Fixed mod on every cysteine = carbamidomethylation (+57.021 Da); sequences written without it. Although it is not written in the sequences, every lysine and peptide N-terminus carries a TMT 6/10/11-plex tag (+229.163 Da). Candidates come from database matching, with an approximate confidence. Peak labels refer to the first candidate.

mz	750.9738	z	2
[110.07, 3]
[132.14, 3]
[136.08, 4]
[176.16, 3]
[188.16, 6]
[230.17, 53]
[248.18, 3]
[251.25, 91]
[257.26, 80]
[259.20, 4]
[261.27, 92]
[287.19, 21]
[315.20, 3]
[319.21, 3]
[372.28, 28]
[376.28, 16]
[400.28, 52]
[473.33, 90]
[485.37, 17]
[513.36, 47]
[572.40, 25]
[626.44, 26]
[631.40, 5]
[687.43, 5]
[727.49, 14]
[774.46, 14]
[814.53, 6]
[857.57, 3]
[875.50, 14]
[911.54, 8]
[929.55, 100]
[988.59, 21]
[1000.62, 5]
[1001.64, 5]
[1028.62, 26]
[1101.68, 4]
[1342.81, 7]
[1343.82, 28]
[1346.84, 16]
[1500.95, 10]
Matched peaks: y1 = 376.28, y2 = 473.33, y3 = 572.40, y4 = 687.43, y5 = 774.46, y6 = 875.50, y7 = 988.59, y8 = 1101.68, b1 = 287.19, b2 = 400.28, b3 = 513.36, b4 = 626.44, b5 = 727.49, b6 = 814.53, b7 = 929.55, b8 = 1028.62, b7-18 = 911.54, a1 = 259.20, a2 = 372.28, a3 = 485.37, a8 = 1000.62, prec = 1500.95, tag ion = 230.17
First choice: GLILTSDVPK (confident, 99%)
Chemical formula: C63[13C]8H123N13[15N]2O19
Calculated mass: 1499.9329 Da
Intensity explained: 63%
From protein: Enoyl-CoA delta isomerase 1, mitochondrial (MGAL_10B027626, A0A8B6DKX6)
Residues: 73-82
Species: Mytilus galloprovincialis
Precursor neutral mass: 1499.933 Da

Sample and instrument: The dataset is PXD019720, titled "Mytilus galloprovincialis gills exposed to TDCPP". The sample was sourced from Mytilus galloprovincialis. Experimental condition: run type: fraction series; material: gills; mixed conditions: control, solvent control (acetone) and TDCPP 10 µg/L at 7 and 28 days; extract: high pH reversed-phase peptide fraction; fraction: fraction 6. Enzyme used for proteolysis: trypsin. Data were collected on LTQ Orbitrap Elite.